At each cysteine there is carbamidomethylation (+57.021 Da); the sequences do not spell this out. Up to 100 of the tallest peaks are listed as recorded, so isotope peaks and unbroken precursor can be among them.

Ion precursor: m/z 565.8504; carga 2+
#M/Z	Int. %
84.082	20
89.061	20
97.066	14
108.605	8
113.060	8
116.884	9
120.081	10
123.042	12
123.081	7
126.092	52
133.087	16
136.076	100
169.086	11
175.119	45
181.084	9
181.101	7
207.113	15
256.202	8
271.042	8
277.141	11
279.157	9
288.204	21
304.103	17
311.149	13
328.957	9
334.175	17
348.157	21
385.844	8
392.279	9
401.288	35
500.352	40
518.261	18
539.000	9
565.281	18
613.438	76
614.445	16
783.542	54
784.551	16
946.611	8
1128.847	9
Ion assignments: y1 +R (175.119) | y2 +I (288.204) | y3 +L (401.288) | y4 +V (500.352) | y5 +L (613.438) | y6 +K(ac) (783.542) | y6²⁺ (392.279) | y7 +Y (946.611) | b3 +(ac)-AAY (348.157) | b4 +K(ac) (518.261) | internal YK(ac) (334.175) | K(ac)-NH3 immonium (126.092) | Y immonium (136.076) | y5 iso1 (614.445) | y6 iso1 (784.551)
Putative peptide: (ac)-AAYK(ac)LVLIR (prob. 0.99)
Modifications: acetylation on the N-terminus and acetylation on K4
Theoretical neutral mass: 1129.6859 Da
Backbone bonds with an ion: 7 of 8
Order not fixed by the main ion series: A1-A2

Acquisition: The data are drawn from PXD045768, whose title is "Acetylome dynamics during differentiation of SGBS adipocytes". Organism: Homo sapiens. The sample: strain: SGBS; material: differentiating adipocytes (cells); treatment: adipogenic differentiation; extract: acetyl-lysine immunoaffinity enriched peptides. Digest: trypsin. Spectrometer: Q Exactive HF.